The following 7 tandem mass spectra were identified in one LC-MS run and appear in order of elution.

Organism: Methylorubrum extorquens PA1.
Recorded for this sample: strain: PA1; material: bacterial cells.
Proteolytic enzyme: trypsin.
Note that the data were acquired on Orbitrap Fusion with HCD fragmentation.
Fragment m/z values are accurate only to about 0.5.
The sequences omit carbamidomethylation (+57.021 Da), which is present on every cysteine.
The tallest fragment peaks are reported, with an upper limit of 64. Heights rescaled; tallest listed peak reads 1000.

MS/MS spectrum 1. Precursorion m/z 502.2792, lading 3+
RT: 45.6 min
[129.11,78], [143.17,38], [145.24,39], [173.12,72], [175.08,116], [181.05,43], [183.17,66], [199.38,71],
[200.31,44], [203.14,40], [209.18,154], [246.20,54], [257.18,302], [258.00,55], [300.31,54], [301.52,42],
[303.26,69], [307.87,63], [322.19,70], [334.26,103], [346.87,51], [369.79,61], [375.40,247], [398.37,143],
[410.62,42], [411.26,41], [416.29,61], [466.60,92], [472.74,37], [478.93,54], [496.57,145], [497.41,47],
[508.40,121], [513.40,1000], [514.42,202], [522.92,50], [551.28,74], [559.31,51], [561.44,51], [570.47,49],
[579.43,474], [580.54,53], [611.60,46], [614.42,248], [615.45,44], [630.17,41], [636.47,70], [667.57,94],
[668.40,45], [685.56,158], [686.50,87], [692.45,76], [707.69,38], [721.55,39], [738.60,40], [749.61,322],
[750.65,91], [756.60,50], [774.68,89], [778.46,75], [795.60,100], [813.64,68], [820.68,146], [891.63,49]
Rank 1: AHLDAALGAATPIQR
Confidence: confident
Fragment annotation:
[129.11,78] = n/a, [143.17,38] = n/a, [145.24,39] = n/a, [173.12,72] = n/a, [175.08,116] = y1, [181.05,43] = n/a, [183.17,66] = n/a, [199.38,71] = n/a,
[200.31,44] = n/a, [203.14,40] = n/a, [209.18,154] = b2, [246.20,54] = n/a, [257.18,302] = y4²⁺, [258.00,55] = n/a, [300.31,54] = n/a, [301.52,42] = n/a,
[303.26,69] = y2, [307.87,63] = n/a, [322.19,70] = n/a, [334.26,103] = n/a, [346.87,51] = b7²⁺, [369.79,61] = n/a, [375.40,247] = b8²⁺, [398.37,143] = y3-H2O or y8-H2O²⁺,
[410.62,42] = n/a, [411.26,41] = n/a, [416.29,61] = y3, [466.60,92] = n/a, [472.74,37] = n/a, [478.93,54] = n/a, [496.57,145] = n/a, [497.41,47] = n/a,
[508.40,121] = b5, [513.40,1000] = y4, [514.42,202] = y4 iso1, [522.92,50] = n/a, [551.28,74] = n/a, [559.31,51] = n/a, [561.44,51] = b6-H2O, [570.47,49] = n/a,
[579.43,474] = b6, [580.54,53] = b6 iso1, [611.60,46] = n/a, [614.42,248] = y5, [615.45,44] = y5 iso1, [630.17,41] = n/a, [636.47,70] = n/a, [667.57,94] = y6-H2O,
[668.40,45] = y6-H2O iso1, [685.56,158] = y6, [686.50,87] = y6 iso1, [692.45,76] = b7, [707.69,38] = n/a, [721.55,39] = n/a, [738.60,40] = n/a, [749.61,322] = b8,
[750.65,91] = b8 iso1, [756.60,50] = y7, [774.68,89] = n/a, [778.46,75] = n/a, [795.60,100] = n/a, [813.64,68] = y8, [820.68,146] = b9, [891.63,49] = b10

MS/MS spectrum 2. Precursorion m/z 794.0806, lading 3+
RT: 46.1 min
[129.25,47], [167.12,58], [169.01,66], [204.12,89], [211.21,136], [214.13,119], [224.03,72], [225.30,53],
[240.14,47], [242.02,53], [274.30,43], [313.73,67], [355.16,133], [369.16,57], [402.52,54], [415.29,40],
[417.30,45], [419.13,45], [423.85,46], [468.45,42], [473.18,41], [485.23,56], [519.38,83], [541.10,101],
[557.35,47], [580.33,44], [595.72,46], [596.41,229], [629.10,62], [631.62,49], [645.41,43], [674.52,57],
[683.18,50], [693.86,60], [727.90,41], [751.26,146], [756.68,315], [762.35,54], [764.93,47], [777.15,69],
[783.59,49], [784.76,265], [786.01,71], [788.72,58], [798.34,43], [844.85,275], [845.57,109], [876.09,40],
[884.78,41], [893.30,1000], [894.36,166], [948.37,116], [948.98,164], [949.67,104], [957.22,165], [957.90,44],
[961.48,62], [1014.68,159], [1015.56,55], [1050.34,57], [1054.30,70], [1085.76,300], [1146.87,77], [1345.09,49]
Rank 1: IPAADQPPPEAATAEAPPRPEVR
Confidence: fairly confident
Fragment annotation:
[129.25,47] = n/a, [167.12,58] = n/a, [169.01,66] = n/a, [204.12,89] = n/a, [211.21,136] = b2, [214.13,119] = n/a, [224.03,72] = n/a, [225.30,53] = n/a,
[240.14,47] = n/a, [242.02,53] = n/a, [274.30,43] = y2, [313.73,67] = n/a, [355.16,133] = n/a, [369.16,57] = n/a, [402.52,54] = n/a, [415.29,40] = n/a,
[417.30,45] = n/a, [419.13,45] = n/a, [423.85,46] = n/a, [468.45,42] = n/a, [473.18,41] = n/a, [485.23,56] = n/a, [519.38,83] = n/a, [541.10,101] = n/a,
[557.35,47] = n/a, [580.33,44] = n/a, [595.72,46] = n/a, [596.41,229] = b6, [629.10,62] = n/a, [631.62,49] = n/a, [645.41,43] = n/a, [674.52,57] = n/a,
[683.18,50] = y13²⁺, [693.86,60] = n/a, [727.90,41] = n/a, [751.26,146] = n/a, [756.68,315] = y22³⁺, [762.35,54] = n/a, [764.93,47] = n/a, [777.15,69] = n/a,
[783.59,49] = n/a, [784.76,265] = n/a, [786.01,71] = n/a, [788.72,58] = n/a, [798.34,43] = n/a, [844.85,275] = y16²⁺, [845.57,109] = n/a, [876.09,40] = n/a,
[884.78,41] = n/a, [893.30,1000] = y17²⁺, [894.36,166] = n/a, [948.37,116] = y18-H2O²⁺ or y18-NH3²⁺, [948.98,164] = n/a, [949.67,104] = n/a, [957.22,165] = y18²⁺, [957.90,44] = n/a,
[961.48,62] = n/a, [1014.68,159] = y19²⁺, [1015.56,55] = n/a, [1050.34,57] = n/a, [1054.30,70] = b21²⁺, [1085.76,300] = y21²⁺, [1146.87,77] = n/a, [1345.09,49] = n/a

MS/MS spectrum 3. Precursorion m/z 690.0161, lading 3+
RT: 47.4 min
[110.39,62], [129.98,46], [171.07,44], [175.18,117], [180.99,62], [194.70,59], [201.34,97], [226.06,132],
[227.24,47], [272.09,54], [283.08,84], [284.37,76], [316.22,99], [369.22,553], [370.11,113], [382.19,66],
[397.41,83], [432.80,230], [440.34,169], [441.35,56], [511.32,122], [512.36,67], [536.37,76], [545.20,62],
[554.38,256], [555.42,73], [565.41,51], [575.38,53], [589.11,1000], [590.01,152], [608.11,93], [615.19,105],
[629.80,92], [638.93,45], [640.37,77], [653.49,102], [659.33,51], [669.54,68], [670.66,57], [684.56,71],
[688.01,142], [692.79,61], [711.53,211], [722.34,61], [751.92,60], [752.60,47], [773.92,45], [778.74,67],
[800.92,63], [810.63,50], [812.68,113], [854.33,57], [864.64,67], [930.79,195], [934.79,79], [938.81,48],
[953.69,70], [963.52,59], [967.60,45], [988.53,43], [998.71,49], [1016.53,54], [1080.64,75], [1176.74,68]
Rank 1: GPQVTAVNSVDTSTAEAAPPR
Confidence: confident
Fragment annotation:
[110.39,62] = n/a, [129.98,46] = n/a, [171.07,44] = n/a, [175.18,117] = y1, [180.99,62] = n/a, [194.70,59] = n/a, [201.34,97] = n/a, [226.06,132] = n/a,
[227.24,47] = n/a, [272.09,54] = y2, [283.08,84] = b3, [284.37,76] = n/a, [316.22,99] = n/a, [369.22,553] = y3, [370.11,113] = y3 iso1, [382.19,66] = b4,
[397.41,83] = n/a, [432.80,230] = n/a, [440.34,169] = y4, [441.35,56] = y4 iso1, [511.32,122] = y5, [512.36,67] = n/a, [536.37,76] = b6-H2O, [545.20,62] = n/a,
[554.38,256] = b6, [555.42,73] = b6 iso1, [565.41,51] = n/a, [575.38,53] = n/a, [589.11,1000] = n/a, [590.01,152] = n/a, [608.11,93] = y12²⁺, [615.19,105] = n/a,
[629.80,92] = n/a, [638.93,45] = n/a, [640.37,77] = y6, [653.49,102] = b7, [659.33,51] = n/a, [669.54,68] = n/a, [670.66,57] = n/a, [684.56,71] = n/a,
[688.01,142] = n/a, [692.79,61] = n/a, [711.53,211] = y7, [722.34,61] = n/a, [751.92,60] = n/a, [752.60,47] = n/a, [773.92,45] = n/a, [778.74,67] = n/a,
[800.92,63] = n/a, [810.63,50] = n/a, [812.68,113] = y8, [854.33,57] = n/a, [864.64,67] = n/a, [930.79,195] = n/a, [934.79,79] = n/a, [938.81,48] = n/a,
[953.69,70] = b10, [963.52,59] = n/a, [967.60,45] = n/a, [988.53,43] = n/a, [998.71,49] = n/a, [1016.53,54] = n/a, [1080.64,75] = n/a, [1176.74,68] = n/a

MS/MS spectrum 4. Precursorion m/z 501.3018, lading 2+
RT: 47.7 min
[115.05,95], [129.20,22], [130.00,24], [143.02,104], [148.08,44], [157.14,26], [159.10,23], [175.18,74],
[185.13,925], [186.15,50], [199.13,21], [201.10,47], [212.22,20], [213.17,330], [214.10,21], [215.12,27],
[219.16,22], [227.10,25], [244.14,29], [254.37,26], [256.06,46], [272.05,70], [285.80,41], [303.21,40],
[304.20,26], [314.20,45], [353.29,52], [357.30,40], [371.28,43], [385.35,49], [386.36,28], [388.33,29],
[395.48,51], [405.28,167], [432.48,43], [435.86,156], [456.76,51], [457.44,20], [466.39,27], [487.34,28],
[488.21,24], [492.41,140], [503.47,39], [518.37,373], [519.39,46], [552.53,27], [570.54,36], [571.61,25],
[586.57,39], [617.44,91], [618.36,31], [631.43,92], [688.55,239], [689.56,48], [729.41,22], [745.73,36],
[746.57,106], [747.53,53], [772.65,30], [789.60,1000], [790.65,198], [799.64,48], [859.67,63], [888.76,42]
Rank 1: LVTGIITER
Confidence: confident
Fragment annotation:
[115.05,95] = n/a, [129.20,22] = n/a, [130.00,24] = n/a, [143.02,104] = n/a, [148.08,44] = n/a, [157.14,26] = y1-H2O, [159.10,23] = n/a, [175.18,74] = y1,
[185.13,925] = a2, [186.15,50] = n/a, [199.13,21] = n/a, [201.10,47] = n/a, [212.22,20] = n/a, [213.17,330] = b2, [214.10,21] = n/a, [215.12,27] = n/a,
[219.16,22] = n/a, [227.10,25] = n/a, [244.14,29] = n/a, [254.37,26] = n/a, [256.06,46] = n/a, [272.05,70] = n/a, [285.80,41] = n/a, [303.21,40] = n/a,
[304.20,26] = y2, [314.20,45] = b3, [353.29,52] = b4-H2O, [357.30,40] = n/a, [371.28,43] = b4, [385.35,49] = n/a, [386.36,28] = n/a, [388.33,29] = y3-NH3,
[395.48,51] = n/a, [405.28,167] = y3, [432.48,43] = n/a, [435.86,156] = y8-H2O²⁺, [456.76,51] = n/a, [457.44,20] = n/a, [466.39,27] = b5-H2O, [487.34,28] = n/a,
[488.21,24] = n/a, [492.41,140] = prec-H2O²⁺, [503.47,39] = n/a, [518.37,373] = y4, [519.39,46] = y4 iso1, [552.53,27] = n/a, [570.54,36] = n/a, [571.61,25] = n/a,
[586.57,39] = n/a, [617.44,91] = n/a, [618.36,31] = n/a, [631.43,92] = y5, [688.55,239] = y6, [689.56,48] = y6 iso1, [729.41,22] = n/a, [745.73,36] = n/a,
[746.57,106] = n/a, [747.53,53] = n/a, [772.65,30] = n/a, [789.60,1000] = y7, [790.65,198] = y7 iso1, [799.64,48] = n/a, [859.67,63] = n/a, [888.76,42] = n/a

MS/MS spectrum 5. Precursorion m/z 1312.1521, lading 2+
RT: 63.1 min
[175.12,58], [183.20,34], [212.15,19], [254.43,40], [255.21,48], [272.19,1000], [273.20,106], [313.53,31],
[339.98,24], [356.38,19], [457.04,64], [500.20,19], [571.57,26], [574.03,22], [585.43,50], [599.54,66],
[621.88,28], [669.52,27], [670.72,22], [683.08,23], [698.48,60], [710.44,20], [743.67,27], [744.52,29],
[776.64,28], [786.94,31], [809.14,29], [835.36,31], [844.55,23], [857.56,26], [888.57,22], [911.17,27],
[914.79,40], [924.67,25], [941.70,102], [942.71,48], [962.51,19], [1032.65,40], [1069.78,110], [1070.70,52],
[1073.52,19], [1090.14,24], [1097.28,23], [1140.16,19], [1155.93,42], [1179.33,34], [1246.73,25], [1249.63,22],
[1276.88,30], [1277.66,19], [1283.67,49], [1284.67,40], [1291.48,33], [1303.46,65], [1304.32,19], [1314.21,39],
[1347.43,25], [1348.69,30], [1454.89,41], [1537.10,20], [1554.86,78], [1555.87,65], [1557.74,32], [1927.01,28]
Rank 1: KIEEVVGWQPGTEGGALEGTPTDPR
Confidence: fairly confident
Fragment annotation:
[175.12,58] = y1, [183.20,34] = n/a, [212.15,19] = n/a, [254.43,40] = n/a, [255.21,48] = y2-NH3, [272.19,1000] = y2, [273.20,106] = n/a, [313.53,31] = n/a,
[339.98,24] = n/a, [356.38,19] = n/a, [457.04,64] = n/a, [500.20,19] = n/a, [571.57,26] = a5, [574.03,22] = n/a, [585.43,50] = y5, [599.54,66] = b5,
[621.88,28] = n/a, [669.52,27] = y6-NH3, [670.72,22] = n/a, [683.08,23] = n/a, [698.48,60] = b6, [710.44,20] = n/a, [743.67,27] = y7, [744.52,29] = n/a,
[776.64,28] = n/a, [786.94,31] = n/a, [809.14,29] = n/a, [835.36,31] = n/a, [844.55,23] = n/a, [857.56,26] = n/a, [888.57,22] = n/a, [911.17,27] = n/a,
[914.79,40] = n/a, [924.67,25] = b8-NH3, [941.70,102] = b8, [942.71,48] = b8 iso1, [962.51,19] = n/a, [1032.65,40] = n/a, [1069.78,110] = b9, [1070.70,52] = b9 iso1,
[1073.52,19] = n/a, [1090.14,24] = n/a, [1097.28,23] = n/a, [1140.16,19] = n/a, [1155.93,42] = n/a, [1179.33,34] = n/a, [1246.73,25] = n/a, [1249.63,22] = n/a,
[1276.88,30] = n/a, [1277.66,19] = n/a, [1283.67,49] = n/a, [1284.67,40] = n/a, [1291.48,33] = n/a, [1303.46,65] = prec-H2O²⁺, [1304.32,19] = n/a, [1314.21,39] = n/a,
[1347.43,25] = n/a, [1348.69,30] = n/a, [1454.89,41] = n/a, [1537.10,20] = n/a, [1554.86,78] = y16, [1555.87,65] = y16 iso1, [1557.74,32] = n/a, [1927.01,28] = n/a

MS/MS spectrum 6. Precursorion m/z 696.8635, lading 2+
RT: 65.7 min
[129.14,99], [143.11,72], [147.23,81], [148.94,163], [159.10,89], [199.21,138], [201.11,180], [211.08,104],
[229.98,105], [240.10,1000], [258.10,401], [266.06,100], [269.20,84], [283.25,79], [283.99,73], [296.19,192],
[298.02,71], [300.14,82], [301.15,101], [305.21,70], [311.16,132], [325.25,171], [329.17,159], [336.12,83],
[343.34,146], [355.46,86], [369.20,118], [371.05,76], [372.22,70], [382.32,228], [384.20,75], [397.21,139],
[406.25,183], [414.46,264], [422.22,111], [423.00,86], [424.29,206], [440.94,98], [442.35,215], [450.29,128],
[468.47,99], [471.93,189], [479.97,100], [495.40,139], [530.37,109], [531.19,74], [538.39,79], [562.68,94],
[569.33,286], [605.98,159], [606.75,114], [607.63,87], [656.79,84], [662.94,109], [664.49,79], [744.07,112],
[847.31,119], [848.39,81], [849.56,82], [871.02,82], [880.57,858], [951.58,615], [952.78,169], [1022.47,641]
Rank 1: GSLLAAPDVYMQK
Confidence: confident
Fragment annotation:
[129.14,99] = y1-H2O, [143.11,72] = n/a, [147.23,81] = y1, [148.94,163] = n/a, [159.10,89] = n/a, [199.21,138] = n/a, [201.11,180] = n/a, [211.08,104] = n/a,
[229.98,105] = n/a, [240.10,1000] = b3-H2O, [258.10,401] = b3, [266.06,100] = n/a, [269.20,84] = n/a, [283.25,79] = n/a, [283.99,73] = n/a, [296.19,192] = n/a,
[298.02,71] = n/a, [300.14,82] = n/a, [301.15,101] = n/a, [305.21,70] = n/a, [311.16,132] = n/a, [325.25,171] = n/a, [329.17,159] = n/a, [336.12,83] = n/a,
[343.34,146] = a4, [355.46,86] = n/a, [369.20,118] = n/a, [371.05,76] = b4, [372.22,70] = n/a, [382.32,228] = n/a, [384.20,75] = n/a, [397.21,139] = n/a,
[406.25,183] = y3, [414.46,264] = a5, [422.22,111] = n/a, [423.00,86] = n/a, [424.29,206] = b5-H2O, [440.94,98] = y7²⁺, [442.35,215] = b5, [450.29,128] = n/a,
[468.47,99] = n/a, [471.93,189] = n/a, [479.97,100] = n/a, [495.40,139] = b6-H2O, [530.37,109] = n/a, [531.19,74] = n/a, [538.39,79] = n/a, [562.68,94] = n/a,
[569.33,286] = y4, [605.98,159] = n/a, [606.75,114] = n/a, [607.63,87] = n/a, [656.79,84] = n/a, [662.94,109] = n/a, [664.49,79] = n/a, [744.07,112] = n/a,
[847.31,119] = n/a, [848.39,81] = n/a, [849.56,82] = n/a, [871.02,82] = n/a, [880.57,858] = y7, [951.58,615] = y8, [952.78,169] = y8 iso1, [1022.47,641] = y9

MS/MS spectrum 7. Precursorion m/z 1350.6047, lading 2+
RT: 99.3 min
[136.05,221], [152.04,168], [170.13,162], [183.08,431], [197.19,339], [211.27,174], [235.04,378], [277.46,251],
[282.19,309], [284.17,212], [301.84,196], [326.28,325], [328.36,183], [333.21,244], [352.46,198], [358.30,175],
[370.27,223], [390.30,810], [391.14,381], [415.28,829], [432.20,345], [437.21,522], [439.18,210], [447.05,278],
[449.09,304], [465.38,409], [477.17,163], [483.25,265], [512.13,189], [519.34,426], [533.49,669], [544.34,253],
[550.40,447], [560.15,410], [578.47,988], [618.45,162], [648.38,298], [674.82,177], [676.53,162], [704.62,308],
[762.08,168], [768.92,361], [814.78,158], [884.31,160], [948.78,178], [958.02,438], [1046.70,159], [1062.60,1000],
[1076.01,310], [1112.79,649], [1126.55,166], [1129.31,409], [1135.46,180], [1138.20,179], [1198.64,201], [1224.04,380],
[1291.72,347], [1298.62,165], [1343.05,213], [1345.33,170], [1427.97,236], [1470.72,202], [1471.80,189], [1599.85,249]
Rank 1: LTEAYPILSIEDGM(ox)SEDDWEGWK
Confidence: fairly confident
Fragment annotation:
[136.05,221] = imm(Y), [152.04,168] = n/a, [170.13,162] = n/a, [183.08,431] = n/a, [197.19,339] = b2-H2O, [211.27,174] = n/a, [235.04,378] = n/a, [277.46,251] = n/a,
[282.19,309] = n/a, [284.17,212] = n/a, [301.84,196] = n/a, [326.28,325] = b3-H2O, [328.36,183] = n/a, [333.21,244] = y2, [352.46,198] = n/a, [358.30,175] = n/a,
[370.27,223] = n/a, [390.30,810] = y3, [391.14,381] = n/a, [415.28,829] = b4, [432.20,345] = n/a, [437.21,522] = n/a, [439.18,210] = n/a, [447.05,278] = n/a,
[449.09,304] = n/a, [465.38,409] = n/a, [477.17,163] = n/a, [483.25,265] = n/a, [512.13,189] = n/a, [519.34,426] = y4, [533.49,669] = n/a, [544.34,253] = n/a,
[550.40,447] = a5, [560.15,410] = n/a, [578.47,988] = b5, [618.45,162] = n/a, [648.38,298] = n/a, [674.82,177] = n/a, [676.53,162] = n/a, [704.62,308] = n/a,
[762.08,168] = n/a, [768.92,361] = n/a, [814.78,158] = n/a, [884.31,160] = n/a, [948.78,178] = n/a, [958.02,438] = n/a, [1046.70,159] = n/a, [1062.60,1000] = n/a,
[1076.01,310] = n/a, [1112.79,649] = n/a, [1126.55,166] = n/a, [1129.31,409] = n/a, [1135.46,180] = n/a, [1138.20,179] = n/a, [1198.64,201] = n/a, [1224.04,380] = n/a,
[1291.72,347] = n/a, [1298.62,165] = y10, [1343.05,213] = n/a, [1345.33,170] = n/a, [1427.97,236] = n/a, [1470.72,202] = y12, [1471.80,189] = y12 iso1, [1599.85,249] = y13